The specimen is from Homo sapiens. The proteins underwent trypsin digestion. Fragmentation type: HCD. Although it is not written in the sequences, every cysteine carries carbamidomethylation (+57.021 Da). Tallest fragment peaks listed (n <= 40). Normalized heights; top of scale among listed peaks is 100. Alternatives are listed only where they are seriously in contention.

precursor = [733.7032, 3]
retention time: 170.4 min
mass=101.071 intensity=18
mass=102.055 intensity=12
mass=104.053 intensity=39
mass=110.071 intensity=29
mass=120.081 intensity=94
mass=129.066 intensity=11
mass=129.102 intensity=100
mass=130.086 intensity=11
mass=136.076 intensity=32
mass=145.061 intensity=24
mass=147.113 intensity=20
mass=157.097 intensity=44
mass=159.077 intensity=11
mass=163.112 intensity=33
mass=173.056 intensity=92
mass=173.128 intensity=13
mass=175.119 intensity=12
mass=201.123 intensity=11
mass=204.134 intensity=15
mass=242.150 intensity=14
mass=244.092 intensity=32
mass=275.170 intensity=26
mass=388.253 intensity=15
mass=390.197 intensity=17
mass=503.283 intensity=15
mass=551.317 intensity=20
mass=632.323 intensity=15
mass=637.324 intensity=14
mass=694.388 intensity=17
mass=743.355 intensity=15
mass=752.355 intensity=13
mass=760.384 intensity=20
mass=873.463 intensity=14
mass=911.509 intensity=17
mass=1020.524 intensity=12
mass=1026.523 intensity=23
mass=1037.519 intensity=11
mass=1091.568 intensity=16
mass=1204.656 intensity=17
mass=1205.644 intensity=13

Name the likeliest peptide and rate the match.
N[Deamidated]GADSEALHVLAFLQELNEK
Certainty: 99%
Also possible: none close

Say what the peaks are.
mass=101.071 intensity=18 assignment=Imm-Q
mass=102.055 intensity=12 assignment=Imm-E
mass=104.053 intensity=39 assignment=n/a
mass=110.071 intensity=29 assignment=Imm-H
mass=120.081 intensity=94 assignment=Imm-F
mass=129.066 intensity=11 assignment=int(GA)
mass=129.102 intensity=100 assignment=y(1)-H2O+
mass=130.086 intensity=11 assignment=y(1)-NH3+
mass=136.076 intensity=32 assignment=n/a
mass=145.061 intensity=24 assignment=a(2)+
mass=147.113 intensity=20 assignment=y(1)+
mass=157.097 intensity=44 assignment=n/a
mass=159.077 intensity=11 assignment=n/a
mass=163.112 intensity=33 assignment=n/a
mass=173.056 intensity=92 assignment=b(2)+
mass=173.128 intensity=13 assignment=n/a
mass=175.119 intensity=12 assignment=n/a
mass=201.123 intensity=11 assignment=n/a
mass=204.134 intensity=15 assignment=n/a
mass=242.150 intensity=14 assignment=int(LQ)
mass=244.092 intensity=32 assignment=b(3)+
mass=275.170 intensity=26 assignment=n/a
mass=388.253 intensity=15 assignment=n/a
mass=390.197 intensity=17 assignment=y(3)+
mass=503.283 intensity=15 assignment=y(4)+
mass=551.317 intensity=20 assignment=n/a
mass=632.323 intensity=15 assignment=y(5)+
mass=637.324 intensity=14 assignment=n/a
mass=694.388 intensity=17 assignment=n/a
mass=743.355 intensity=15 assignment=y(6)-NH3+
mass=752.355 intensity=13 assignment=n/a
mass=760.384 intensity=20 assignment=y(6)+
mass=873.463 intensity=14 assignment=y(7)+
mass=911.509 intensity=17 assignment=n/a
mass=1020.524 intensity=12 assignment=y(8)+
mass=1026.523 intensity=23 assignment=n/a
mass=1037.519 intensity=11 assignment=n/a
mass=1091.568 intensity=16 assignment=y(9)+
mass=1204.656 intensity=17 assignment=y(10)+
mass=1205.644 intensity=13 assignment=n/a

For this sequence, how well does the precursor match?
The expected m/z is 733.7025, making the error +1.0 ppm.

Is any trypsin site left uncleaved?
Missed sites: 0.

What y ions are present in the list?
y1, y3, y4, y5, y6, y7, y8, y9 and y10.